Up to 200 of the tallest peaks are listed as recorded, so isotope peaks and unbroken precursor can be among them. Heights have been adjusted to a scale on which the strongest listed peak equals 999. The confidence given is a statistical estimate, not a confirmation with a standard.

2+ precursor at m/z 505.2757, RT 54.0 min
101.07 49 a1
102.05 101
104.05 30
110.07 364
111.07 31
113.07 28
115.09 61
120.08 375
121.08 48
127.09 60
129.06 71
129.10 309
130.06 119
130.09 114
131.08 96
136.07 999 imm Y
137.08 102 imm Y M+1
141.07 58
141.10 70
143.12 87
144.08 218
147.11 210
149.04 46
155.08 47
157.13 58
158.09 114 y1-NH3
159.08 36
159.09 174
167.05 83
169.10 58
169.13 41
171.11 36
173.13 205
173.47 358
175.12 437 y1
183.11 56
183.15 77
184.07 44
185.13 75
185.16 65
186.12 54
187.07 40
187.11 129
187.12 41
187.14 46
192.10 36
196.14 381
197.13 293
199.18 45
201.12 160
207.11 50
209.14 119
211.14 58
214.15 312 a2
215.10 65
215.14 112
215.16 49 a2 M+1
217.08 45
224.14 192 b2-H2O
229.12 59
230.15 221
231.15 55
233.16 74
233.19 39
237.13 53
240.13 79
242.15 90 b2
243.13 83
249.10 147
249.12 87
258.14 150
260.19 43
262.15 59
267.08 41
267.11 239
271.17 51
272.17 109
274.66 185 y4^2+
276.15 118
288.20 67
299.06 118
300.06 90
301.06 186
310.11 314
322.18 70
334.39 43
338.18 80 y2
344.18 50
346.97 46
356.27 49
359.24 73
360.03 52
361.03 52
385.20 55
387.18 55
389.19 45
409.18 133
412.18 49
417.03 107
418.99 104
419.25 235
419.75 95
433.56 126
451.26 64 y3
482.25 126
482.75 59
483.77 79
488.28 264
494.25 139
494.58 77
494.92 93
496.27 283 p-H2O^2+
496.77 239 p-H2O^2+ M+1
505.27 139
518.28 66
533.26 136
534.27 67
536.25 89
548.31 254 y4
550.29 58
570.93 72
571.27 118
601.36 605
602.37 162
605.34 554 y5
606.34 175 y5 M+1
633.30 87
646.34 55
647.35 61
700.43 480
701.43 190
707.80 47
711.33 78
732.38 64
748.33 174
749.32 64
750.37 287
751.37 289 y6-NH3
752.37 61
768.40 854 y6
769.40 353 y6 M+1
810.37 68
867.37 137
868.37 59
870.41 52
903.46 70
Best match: QLYGPLYR
Est. probability: 0.99
Not ruled out: none
Elemental formula: C48H72N12O12
Theoretical neutral mass: 1008.5393 Da
Matched intensity: 29%
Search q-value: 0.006
Stretches of unproven order: Q1-L2

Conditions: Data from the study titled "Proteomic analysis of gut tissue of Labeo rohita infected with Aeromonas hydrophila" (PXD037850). The sample was prepared from Labeo rohita. SDS lysis, FASP trypsin digestion, C18 tip cleanup; 1 ug peptides on Easy-nLC 1200 with Orbitrap Fusion, 120 min gradient, DDA, label-free quantification. Recorded for this sample: material: intestine tissue; treatment: vehicle (PBS injection); time: 48 hours post infection. Cleaved with trypsin. Recorded with HCD fragmentation (instrument: Orbitrap Fusion).